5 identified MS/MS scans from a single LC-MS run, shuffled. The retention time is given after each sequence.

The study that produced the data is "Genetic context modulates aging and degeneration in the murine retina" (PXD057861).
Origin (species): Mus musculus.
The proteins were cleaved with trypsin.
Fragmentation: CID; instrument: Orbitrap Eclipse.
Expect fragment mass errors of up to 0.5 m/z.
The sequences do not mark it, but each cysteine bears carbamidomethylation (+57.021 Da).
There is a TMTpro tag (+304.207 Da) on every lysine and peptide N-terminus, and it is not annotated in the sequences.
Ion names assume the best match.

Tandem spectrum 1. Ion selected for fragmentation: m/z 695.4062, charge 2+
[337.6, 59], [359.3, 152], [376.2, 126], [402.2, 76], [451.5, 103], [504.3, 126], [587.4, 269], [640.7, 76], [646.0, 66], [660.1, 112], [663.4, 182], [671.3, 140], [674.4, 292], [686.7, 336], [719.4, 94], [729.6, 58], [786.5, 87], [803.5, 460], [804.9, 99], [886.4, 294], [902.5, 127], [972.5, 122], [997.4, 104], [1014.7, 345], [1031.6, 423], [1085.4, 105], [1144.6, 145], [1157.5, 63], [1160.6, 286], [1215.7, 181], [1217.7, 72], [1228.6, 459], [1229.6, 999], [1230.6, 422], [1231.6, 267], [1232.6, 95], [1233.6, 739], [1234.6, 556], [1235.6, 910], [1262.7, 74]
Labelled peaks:
- y3+, 359.3
- y5+, 587.4
- y8+, 886.4
- y9+, 1014.7
- b1+, 376.2
- b2+, 504.3
- b4+, 674.4
- b5+, 803.5
- b6+, 902.5
- b7+, 1031.6
- b8+, 1144.6
- b9+, 1215.7
- y9-NH3+, 997.4
- b5-NH3+, 786.5
- parent-H2O++, 686.7
ID: AQGLEVELAR (confidence 99%)
RT: 69.7 min

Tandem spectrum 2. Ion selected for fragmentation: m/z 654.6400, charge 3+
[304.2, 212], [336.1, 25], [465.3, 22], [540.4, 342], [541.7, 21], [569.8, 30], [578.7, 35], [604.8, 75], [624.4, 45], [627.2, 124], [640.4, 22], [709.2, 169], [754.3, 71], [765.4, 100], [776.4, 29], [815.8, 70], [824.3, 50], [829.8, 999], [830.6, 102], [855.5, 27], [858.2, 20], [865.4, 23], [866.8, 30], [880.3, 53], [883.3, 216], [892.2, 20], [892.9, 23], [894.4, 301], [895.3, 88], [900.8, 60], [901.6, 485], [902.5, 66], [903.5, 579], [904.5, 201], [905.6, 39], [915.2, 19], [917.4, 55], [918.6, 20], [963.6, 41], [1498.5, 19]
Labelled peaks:
- y2+, 304.2
- y6+, 824.3
- y8++, 540.4
- y9++, 604.8
- b1+, 465.3
- b3+, 754.3
- b4+, 883.3
- b6++, 569.8
- b7++, 627.2
- b9++, 765.4
- b10++, 829.8
- b11++, 894.4
- b4-H2O+, 865.4
- y5+ or b8++, 709.2
ID: CCEEVRDYIEER (confidence 99%)
RT: 56.7 min

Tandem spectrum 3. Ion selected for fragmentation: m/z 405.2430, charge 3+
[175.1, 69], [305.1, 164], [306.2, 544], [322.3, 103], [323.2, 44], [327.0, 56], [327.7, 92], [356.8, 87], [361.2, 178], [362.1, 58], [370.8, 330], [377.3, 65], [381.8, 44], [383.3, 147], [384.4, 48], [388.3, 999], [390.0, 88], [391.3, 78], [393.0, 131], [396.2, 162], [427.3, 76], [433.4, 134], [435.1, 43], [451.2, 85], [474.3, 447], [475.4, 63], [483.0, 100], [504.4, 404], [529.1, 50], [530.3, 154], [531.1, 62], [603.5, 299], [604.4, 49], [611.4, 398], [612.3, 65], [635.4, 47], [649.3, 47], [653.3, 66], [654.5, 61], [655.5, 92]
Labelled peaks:
- y1+, 175.1
- y2+, 361.2
- y3+, 474.3
- y4+, 611.4
- y4++, 306.2
- y6++, 391.3
- b1+, 433.4
- b2+, 504.4
- b3+, 603.5
- b4++, 370.8
- b5++, 427.3
- y2+ 13C, 362.1
- y3+ 13C, 475.4
- b3+ 13C, 604.4
- y4+ 13C, 612.3
ID: QAVHLWR (confidence 98%)
RT: 50.8 min

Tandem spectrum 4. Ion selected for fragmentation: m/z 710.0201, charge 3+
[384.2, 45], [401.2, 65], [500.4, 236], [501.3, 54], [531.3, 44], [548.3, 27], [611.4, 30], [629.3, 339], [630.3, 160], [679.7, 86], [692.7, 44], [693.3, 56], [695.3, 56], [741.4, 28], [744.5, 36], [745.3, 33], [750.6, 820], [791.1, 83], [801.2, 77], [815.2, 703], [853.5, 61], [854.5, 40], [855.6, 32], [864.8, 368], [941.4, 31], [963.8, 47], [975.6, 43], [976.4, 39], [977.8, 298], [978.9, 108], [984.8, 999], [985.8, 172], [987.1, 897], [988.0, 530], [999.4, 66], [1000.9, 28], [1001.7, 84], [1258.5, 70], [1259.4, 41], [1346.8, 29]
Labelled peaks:
- y3+, 401.2
- y4+, 500.4
- y5+, 629.3
- y6+, 744.5
- y10+, 1258.5
- y13++, 791.1
- b2+, 548.3
- b10++, 750.6
- b11++, 815.2
- b12++, 864.8
- b14++, 977.8
- y3-NH3+, 384.2
- y5-H2O+, 611.4
- b2-NH3+, 531.3
- b5-NH3+, 853.5
- b10-H2O++, 741.4
- y5+ 13C, 630.3
- b5-NH3+ 13C, 854.5
- y10+ 13C, 1259.4
ID: SRPPQPCQEDEVPER (confidence 99%)
RT: 35.1 min

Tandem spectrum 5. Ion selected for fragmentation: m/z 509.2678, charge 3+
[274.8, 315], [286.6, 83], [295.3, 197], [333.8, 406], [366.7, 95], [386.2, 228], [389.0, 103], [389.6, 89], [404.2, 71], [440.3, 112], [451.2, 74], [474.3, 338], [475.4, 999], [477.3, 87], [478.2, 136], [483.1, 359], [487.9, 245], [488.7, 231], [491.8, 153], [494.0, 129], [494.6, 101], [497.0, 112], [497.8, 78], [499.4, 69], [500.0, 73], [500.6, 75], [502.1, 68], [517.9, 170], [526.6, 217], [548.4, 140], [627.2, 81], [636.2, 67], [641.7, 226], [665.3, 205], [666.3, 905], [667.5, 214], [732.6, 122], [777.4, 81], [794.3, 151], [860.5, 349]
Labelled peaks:
- y4+, 440.3
- y6+, 666.3
- y6++, 333.8
- y7+, 794.3
- y8++, 478.2
- y9++, 526.6
- b1+, 404.2
- b2+, 475.4
- b4+, 732.6
- b5+, 860.5
- y6+ 13C, 667.5
ID: VAPCQPEGAHR (confidence 99%)
RT: 29.8 min